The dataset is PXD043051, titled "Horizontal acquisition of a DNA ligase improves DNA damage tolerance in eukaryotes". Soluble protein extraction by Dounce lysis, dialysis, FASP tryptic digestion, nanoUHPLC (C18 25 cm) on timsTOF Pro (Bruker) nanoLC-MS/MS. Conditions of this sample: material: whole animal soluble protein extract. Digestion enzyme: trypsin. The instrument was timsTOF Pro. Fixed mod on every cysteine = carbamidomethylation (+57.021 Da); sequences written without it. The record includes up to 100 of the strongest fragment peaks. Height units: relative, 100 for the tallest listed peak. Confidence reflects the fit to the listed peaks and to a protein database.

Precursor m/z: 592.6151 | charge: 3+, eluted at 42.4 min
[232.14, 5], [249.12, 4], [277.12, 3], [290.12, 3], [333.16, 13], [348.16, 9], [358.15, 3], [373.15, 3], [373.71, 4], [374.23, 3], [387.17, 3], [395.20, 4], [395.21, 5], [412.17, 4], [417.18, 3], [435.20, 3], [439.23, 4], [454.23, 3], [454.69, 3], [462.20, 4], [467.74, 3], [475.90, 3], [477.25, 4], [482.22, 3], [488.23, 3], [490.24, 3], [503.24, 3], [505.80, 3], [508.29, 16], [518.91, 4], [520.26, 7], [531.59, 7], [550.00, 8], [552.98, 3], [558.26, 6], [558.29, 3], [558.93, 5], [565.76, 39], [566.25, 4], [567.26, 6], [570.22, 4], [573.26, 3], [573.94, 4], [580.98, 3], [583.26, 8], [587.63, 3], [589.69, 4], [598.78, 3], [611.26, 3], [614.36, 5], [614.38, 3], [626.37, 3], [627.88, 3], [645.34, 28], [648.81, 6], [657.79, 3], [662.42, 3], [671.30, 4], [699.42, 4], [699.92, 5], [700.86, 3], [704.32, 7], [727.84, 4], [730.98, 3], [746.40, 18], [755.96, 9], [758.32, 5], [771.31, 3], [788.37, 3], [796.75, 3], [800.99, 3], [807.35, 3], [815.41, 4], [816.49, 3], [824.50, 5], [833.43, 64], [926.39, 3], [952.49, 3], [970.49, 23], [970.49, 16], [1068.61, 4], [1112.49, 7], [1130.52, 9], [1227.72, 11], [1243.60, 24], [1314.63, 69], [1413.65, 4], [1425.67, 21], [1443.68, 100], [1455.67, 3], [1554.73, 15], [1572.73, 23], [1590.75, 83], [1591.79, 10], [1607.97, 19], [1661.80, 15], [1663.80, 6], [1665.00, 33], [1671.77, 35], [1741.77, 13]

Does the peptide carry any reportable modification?
No, none to report.

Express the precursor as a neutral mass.
Multiplying (m/z − 1.00728) by 3 gives a neutral mass of 1774.823 Da.

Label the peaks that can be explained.
y2+	232.14
y3+	395.20
y4+	508.29
y5+	645.34
y6+	746.40
y6++	373.71
y7+	833.43
y8+	970.49
y9+	1130.52
y9++	565.76
y10+	1243.60
y11+	1314.63
y12+	1443.68
y13+	1590.75
y14+	1661.80
b3+	333.16
b4+	462.20
b10++	566.25
y7-H2O+	815.41
y8-H2O+	952.49
y9-H2O+	1112.49
y11-H2O++	648.81
y12-H2O+	1425.67
y13-H2O+	1572.73
b8-NH3+	926.39
int FE-CO	249.12
int FE	277.12
int ALCH	482.22

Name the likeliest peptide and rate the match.
1) NAFEALCHSTHLYGR | almost certain, 99%

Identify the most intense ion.
The ion y12+ accounts for m/z 1443.68: the last 12 residues (EALCHSTHLYGR), charge 1+.

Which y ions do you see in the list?
y2, y3, y4, y5, y6, y7, y8, y9, y10, y11, y12, y13 and y14.